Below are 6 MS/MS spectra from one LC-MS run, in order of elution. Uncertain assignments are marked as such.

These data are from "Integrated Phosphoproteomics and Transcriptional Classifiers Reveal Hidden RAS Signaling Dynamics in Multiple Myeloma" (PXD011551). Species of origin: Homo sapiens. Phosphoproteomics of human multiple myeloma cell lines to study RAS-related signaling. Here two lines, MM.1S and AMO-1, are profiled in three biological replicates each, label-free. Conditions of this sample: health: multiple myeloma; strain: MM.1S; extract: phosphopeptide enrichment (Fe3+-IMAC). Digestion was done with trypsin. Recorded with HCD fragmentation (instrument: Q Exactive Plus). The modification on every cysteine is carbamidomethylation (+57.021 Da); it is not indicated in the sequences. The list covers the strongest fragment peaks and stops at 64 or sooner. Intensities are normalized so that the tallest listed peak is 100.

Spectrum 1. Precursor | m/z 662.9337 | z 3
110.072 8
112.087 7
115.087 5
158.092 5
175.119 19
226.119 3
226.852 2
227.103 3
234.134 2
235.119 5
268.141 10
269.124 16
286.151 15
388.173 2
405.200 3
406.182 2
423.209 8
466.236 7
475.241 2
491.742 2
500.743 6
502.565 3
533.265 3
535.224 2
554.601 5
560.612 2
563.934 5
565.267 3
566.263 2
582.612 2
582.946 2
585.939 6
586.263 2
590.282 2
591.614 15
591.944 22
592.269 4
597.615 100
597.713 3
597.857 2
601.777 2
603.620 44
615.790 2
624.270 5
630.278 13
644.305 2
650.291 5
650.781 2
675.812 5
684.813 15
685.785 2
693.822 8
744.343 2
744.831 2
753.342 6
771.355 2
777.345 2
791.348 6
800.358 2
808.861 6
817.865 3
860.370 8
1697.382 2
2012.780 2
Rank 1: ERHPS[Phospho]WRS[Phospho]EETQER
ID confidence: very strong
Lower-ranked matches: none
Protein match: Eukaryotic translation initiation factor 4B (EIF4B, P23588); Species: Homo sapiens
Assigned peaks: 175.12 y1, 269.12 b2-NH3, 286.15 b2, 630.28 p-H3PO4+++, 268.14 b2-H2O, 423.21 b3, 860.37 y7-H3PO4, 110.07 imm. H, 112.09 imm. R-NH3, 466.24 b7-H3PO4++, 791.35 y6, 158.09 y1-NH3, 533.27 y4, 405.20 b3-H2O, 601.78 y9-H3PO4++, 650.78 y9++, 406.18 b3-NH3, 644.31 y5-H2O

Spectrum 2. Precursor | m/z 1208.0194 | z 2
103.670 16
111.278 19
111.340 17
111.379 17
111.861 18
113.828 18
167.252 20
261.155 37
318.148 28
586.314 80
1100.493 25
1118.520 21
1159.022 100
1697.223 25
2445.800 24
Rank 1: S[Phospho]TVTGERQSGDGQESTEPVENK
ID confidence: very weak
Lower-ranked matches: STVTGERQSGDGQES[Phospho]TEPVENK (very weak); STVTGERQS[Phospho]GDGQESTEPVENK (very weak); ST[Phospho]VTGERQSGDGQESTEPVENK (very weak)
Assigned peaks (best match): 1159.02 p-H3PO4++, 586.31 y5, 261.16 y2, 1100.49 b11-H3PO4

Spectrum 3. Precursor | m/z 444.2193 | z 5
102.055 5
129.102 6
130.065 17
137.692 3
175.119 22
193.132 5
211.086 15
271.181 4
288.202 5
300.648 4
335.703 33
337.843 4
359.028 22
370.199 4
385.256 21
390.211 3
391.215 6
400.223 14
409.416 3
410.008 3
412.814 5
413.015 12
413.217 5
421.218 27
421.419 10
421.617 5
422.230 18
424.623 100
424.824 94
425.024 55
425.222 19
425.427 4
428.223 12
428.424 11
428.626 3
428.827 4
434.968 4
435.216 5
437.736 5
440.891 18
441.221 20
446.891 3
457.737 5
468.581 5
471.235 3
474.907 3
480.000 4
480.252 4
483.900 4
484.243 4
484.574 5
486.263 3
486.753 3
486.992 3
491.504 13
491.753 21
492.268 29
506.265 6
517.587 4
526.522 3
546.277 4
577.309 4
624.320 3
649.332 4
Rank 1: RS[Phospho]ESWARPRPDEERPLR
ID confidence: weak
Lower-ranked matches: RSES[Phospho]WARPRPDEERPLR (very weak)
Protein match: RAS protein activator like-3 (RASAL3, Q86YV0); Species: Homo sapiens
Assigned peaks (best match): 424.62 p-H3PO4^5, 424.82 p-H3PO4^5 isotope, 425.02 p-H3PO4^5 2nd isotope, 335.70 y5++, 175.12 y1, 385.26 y3, 425.22 p-H3PO4^5 3rd isotope, 422.23 y10+++, 400.22 y6++, 391.22 y6-H2O++, 506.27 y8++, 193.13 y3++, 102.06 imm. E, 288.20 y2, 457.74 y7++, 271.18 y4++, 337.84 y8+++, 624.32 y10-NH3++

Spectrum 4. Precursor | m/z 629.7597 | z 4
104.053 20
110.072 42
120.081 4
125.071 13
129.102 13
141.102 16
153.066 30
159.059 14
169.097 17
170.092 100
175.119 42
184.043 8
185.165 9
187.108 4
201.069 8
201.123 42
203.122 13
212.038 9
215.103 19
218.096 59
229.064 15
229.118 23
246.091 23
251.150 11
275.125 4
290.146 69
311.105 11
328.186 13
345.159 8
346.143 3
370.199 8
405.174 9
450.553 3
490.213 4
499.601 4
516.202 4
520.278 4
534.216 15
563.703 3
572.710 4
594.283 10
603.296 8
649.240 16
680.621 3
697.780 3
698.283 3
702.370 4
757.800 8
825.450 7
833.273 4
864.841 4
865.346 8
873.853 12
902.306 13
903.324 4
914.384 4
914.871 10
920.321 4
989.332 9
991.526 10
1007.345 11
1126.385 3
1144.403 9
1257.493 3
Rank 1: NMVDLVNTHHLHSSS[Phospho]DDEDDR
ID confidence: weak
Lower-ranked matches: NMVDLVNTHHLHSS[Phospho]SDDEDDR (very weak); NMVDLVNTHHLHS[Phospho]SSDDEDDR (very weak)
Protein match: Serine/threonine-protein phosphatase 6 regulatory subunit 1 (PPP6R1, Q9UPN7); Species: Homo sapiens
Assigned peaks (best match): 290.15 y2, 218.10 a2, 110.07 imm. H, 175.12 y1, 201.12 internal DL-CO, 229.12 internal DL, 246.09 b2, 104.05 imm. M, 215.10 internal VD, 649.24 y5, 534.22 y4, 229.06 b2-NH3, 328.19 internal VDL, 873.85 y15-H3PO4++, 251.15 internal HL, 1144.40 y10-H3PO4, 405.17 y3, 345.16 b3, 516.20 y4-H2O, 920.32 y8-H3PO4, 275.13 internal HH, 187.11 internal VD-CO, 572.71 y10-H3PO4++, 490.21 internal NTHH, 1257.49 y11-H3PO4, 698.28 y12-H3PO4++ isotope, 697.78 y12-H3PO4++, 346.14 internal MVD

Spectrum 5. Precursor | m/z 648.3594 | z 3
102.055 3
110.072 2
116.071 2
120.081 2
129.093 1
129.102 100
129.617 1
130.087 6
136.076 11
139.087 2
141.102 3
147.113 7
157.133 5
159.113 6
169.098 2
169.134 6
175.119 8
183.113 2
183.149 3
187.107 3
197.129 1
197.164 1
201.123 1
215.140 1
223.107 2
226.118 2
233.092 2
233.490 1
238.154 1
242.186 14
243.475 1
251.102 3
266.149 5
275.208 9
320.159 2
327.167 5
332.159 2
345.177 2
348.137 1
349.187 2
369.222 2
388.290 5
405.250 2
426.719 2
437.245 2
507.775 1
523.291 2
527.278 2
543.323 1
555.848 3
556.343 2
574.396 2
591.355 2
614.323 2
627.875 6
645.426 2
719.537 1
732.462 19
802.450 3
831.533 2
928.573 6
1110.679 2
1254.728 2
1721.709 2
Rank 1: IKYSVGSLS[Phospho]PVSASVLKK
ID confidence: very strong
Lower-ranked matches: none
Protein match: Protein DBF4 homolog A (DBF4, Q9UBU7); Species: Homo sapiens
Assigned peaks: 129.10 y1-H2O, 732.46 y7, 242.19 b2, 136.08 imm. Y, 275.21 y2, 147.11 y1, 130.09 y1-NH3, 627.88 y13-H3PO4++, 928.57 y9, 388.29 y3, 555.85 y11-H3PO4++, 802.45 y16-H3PO4++, 1254.73 y13-H3PO4, 405.25 b3, 1110.68 y11-H3PO4, 345.18 internal VSAS, 831.53 y8, 574.40 y5, 591.36 b5, 645.43 y6, 507.78 b10-H3PO4++

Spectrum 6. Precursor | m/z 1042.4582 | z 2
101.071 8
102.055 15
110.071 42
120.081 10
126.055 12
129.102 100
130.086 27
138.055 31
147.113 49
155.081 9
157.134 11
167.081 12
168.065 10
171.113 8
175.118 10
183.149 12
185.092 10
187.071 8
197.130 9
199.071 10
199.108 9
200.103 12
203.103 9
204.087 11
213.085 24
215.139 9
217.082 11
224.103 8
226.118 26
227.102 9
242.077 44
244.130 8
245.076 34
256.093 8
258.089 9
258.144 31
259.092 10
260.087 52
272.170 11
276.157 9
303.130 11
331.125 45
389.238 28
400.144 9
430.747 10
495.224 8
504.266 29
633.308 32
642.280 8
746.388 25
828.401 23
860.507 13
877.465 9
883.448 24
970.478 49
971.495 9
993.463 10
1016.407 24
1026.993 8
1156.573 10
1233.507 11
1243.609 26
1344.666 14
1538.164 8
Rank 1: GSDALS[Phospho]ETSSVSHIEDLEK
ID confidence: strong
Lower-ranked matches: none
Protein match: Pyridoxal-dependent decarboxylase domain-containing protein 1 (PDXDC1, Q6P996); Species: Homo sapiens
Assigned peaks: 129.10 y1-H2O, 260.09 b3, 147.11 y1, 970.48 y8, 331.13 b4, 242.08 b3-H2O, 110.07 imm. H, 245.08 internal ED, 633.31 y5, 258.14 y2-H2O, 504.27 y4, 389.24 y3, 130.09 y1-NH3, 1243.61 y11, 746.39 y6, 883.45 y7, 828.40 y15-H3PO4++, 102.06 imm. E, 1344.67 y12, 303.13 a4, 217.08 internal ED-CO, 993.46 p-H3PO4++, 1156.57 y10, 276.16 y2, 642.28 b7-H3PO4, 187.07 internal DA